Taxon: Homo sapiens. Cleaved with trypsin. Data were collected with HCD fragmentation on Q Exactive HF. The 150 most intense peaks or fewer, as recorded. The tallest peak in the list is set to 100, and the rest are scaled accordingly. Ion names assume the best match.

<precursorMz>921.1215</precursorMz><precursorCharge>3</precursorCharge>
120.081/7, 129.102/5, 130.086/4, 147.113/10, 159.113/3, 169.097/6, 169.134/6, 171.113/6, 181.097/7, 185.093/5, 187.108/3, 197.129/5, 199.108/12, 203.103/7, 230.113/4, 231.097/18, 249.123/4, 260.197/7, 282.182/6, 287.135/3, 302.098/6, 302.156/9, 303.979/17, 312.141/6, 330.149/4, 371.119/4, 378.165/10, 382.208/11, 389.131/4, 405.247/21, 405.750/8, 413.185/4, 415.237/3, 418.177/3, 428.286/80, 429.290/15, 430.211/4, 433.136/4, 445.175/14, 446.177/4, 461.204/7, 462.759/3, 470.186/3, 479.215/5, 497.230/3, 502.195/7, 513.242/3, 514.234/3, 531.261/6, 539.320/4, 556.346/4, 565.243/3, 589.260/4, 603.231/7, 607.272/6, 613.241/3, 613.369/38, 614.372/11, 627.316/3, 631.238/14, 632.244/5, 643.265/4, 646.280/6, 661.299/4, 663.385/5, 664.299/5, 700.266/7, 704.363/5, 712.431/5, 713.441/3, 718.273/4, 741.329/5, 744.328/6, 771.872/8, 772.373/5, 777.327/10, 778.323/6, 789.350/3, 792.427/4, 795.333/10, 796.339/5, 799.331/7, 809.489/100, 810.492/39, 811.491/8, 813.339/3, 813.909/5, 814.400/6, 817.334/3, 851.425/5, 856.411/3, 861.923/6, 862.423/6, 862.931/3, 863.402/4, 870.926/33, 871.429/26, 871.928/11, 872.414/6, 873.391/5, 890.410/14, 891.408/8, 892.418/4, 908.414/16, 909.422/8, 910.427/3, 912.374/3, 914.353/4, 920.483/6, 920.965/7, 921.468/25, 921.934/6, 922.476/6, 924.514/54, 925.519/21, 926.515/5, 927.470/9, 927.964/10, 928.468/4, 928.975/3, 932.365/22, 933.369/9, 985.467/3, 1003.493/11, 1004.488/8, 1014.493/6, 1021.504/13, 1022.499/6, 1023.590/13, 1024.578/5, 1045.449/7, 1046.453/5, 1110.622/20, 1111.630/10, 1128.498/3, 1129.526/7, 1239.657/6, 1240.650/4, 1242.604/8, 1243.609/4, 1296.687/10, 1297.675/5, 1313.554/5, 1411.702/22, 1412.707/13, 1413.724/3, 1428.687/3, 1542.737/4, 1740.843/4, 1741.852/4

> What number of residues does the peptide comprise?
26 amino acid residues.

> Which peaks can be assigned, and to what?
120.081 F immonium, 129.102 y1-H2O, 130.086 y1-NH3, 147.113 y1, 159.113 int(SV-CO), 169.097 int(PA), 169.134 int(PV-CO), 171.113 int(PT-CO), 181.097 int(PT-H2O), 187.108 int(SV), 197.129 int(PV), 199.108 int(PT), 203.103 a2, 230.113 int(TQ), 231.097 b2, 249.123 int(FT), 260.197 y2, 282.182 int(PAL), 287.135 int(TQG), 302.098 int(N[+0.9840]GE), 302.156 int(GMI), 330.149 int(PTM), 378.165 b3, 382.208 int(PVGQ), 389.131 int(N[+0.9840]GES), 405.247 y8 2+, 405.750 y8 2+ isotope, 415.237 int(GMIL), 418.177 int(TQGM), 428.286 y4, 429.290 y4 isotope, 430.211 int(QGMI), 433.136 int(MN[+0.9840]GE), 445.175 int(PTMN[+0.9840]), 446.177 int(PTMN[+0.9840]) isotope, 461.204 b4-H2O, 462.759 y9 2+, 479.215 b4, 502.195 int(PTMN[+0.9840]G), 539.320 y5-NH3, 556.346 y5, 589.260 b5-H2O, 607.272 b5, 613.369 y6, 614.372 y6 isotope, 631.238 int(PTMN[+0.9840]GE), 632.244 int(PTMN[+0.9840]GE) isotope, 646.280 b6-H2O, 664.299 b6, 712.431 y7, 771.872 y15 2+, 772.373 y15 2+ isotope, 777.327 b7-H2O, 795.333 b7, 796.339 b7 isotope, 809.489 y8, 810.492 y8 isotope, 811.491 y8 2nd isotope, 861.923 y17-H2O 2+, 862.423 y17-H2O 2+ isotope, 862.931 y17-H2O 2+ 2nd isotope, 870.926 y17 2+, 871.429 y17 2+ isotope, 871.928 y17 2+ 2nd isotope, 890.410 b8-H2O, 891.408 b8-H2O isotope, 892.418 b8-H2O 2nd isotope, 908.414 b8, 909.422 b8 isotope, 910.427 b8 2nd isotope, 924.514 y9, 925.519 y9 isotope, 926.515 y9 2nd isotope, 927.470 y18 2+, 927.964 y18 2+ isotope, 928.468 y18 2+ 2nd isotope, 928.975 y18 2+ 3rd isotope, 1003.493 b9-H2O, 1004.488 b9-H2O isotope, 1021.504 b9, 1022.499 b9 isotope, 1023.590 y10, 1110.622 y11, 1111.630 y11 isotope, 1239.657 y12, 1240.650 y12 isotope, 1296.687 y13, 1411.702 y14, 1412.707 y14 isotope, 1542.737 y15, 1740.843 y17, 1741.852 y17 isotope

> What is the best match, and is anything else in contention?
TEFTQGMILPTMN[+0.9840]GESVDPVGQPALK
Estimated probability: 0.98

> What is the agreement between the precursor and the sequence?
The error is +2.8 ppm relative to the theoretical m/z of 921.1189.

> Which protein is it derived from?
Activator of 90 kDa heat shock protein ATPase homolog 1 (AHSA1, O95433), residues 157 to 182.